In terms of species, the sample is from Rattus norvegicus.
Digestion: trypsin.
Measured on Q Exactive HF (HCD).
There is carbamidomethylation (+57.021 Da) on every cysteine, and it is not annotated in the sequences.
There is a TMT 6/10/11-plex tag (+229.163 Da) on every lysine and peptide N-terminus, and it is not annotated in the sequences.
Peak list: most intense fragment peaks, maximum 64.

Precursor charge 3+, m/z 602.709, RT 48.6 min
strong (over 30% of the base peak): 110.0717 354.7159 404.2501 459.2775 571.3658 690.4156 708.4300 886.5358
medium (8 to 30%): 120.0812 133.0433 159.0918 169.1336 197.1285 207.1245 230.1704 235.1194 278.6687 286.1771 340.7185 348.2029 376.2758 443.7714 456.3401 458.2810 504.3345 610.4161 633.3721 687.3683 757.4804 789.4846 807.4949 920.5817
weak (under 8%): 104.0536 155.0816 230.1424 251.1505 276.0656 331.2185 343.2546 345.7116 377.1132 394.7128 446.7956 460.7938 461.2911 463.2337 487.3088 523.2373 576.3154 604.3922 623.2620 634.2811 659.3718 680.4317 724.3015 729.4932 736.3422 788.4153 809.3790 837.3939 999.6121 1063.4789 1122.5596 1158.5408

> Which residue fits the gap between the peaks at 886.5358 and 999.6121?
The difference is 113.0763, which corresponds to leucine or isoleucine (L/I), residue mass 113.0841.

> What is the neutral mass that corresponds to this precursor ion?
Taking the proton mass 1.00728 off the m/z and then multiplying by 3 gives 1805.105 Da.

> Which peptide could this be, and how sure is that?
* LDLHVIPVWQK	firm, 99%

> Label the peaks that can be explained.
110.0717 immonium H
159.0918 immonium W
169.1336 PV-CO internal
197.1285 PV internal
230.1704 whole tag
251.1505 LH internal
343.2546 b1
345.7116 y3++
354.7159 b4++
376.2758 y1
404.2501 b5++
443.7714 y5++
458.2810 b2
460.7938 b6++
461.2911 b6++ isotope
487.3088 y2-NH3
504.3345 y2
571.3658 b3
680.4317 a4
690.4156 y3
708.4300 b4
789.4846 y4
807.4949 b5
886.5358 y5
920.5817 b6
999.6121 y6

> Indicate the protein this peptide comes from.
Neuroendocrine convertase 1 (Pcsk1, P28840), residues 144 to 154.

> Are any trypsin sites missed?
Zero missed sites.

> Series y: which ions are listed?
y1, y2, y3, y4, y5 and y6.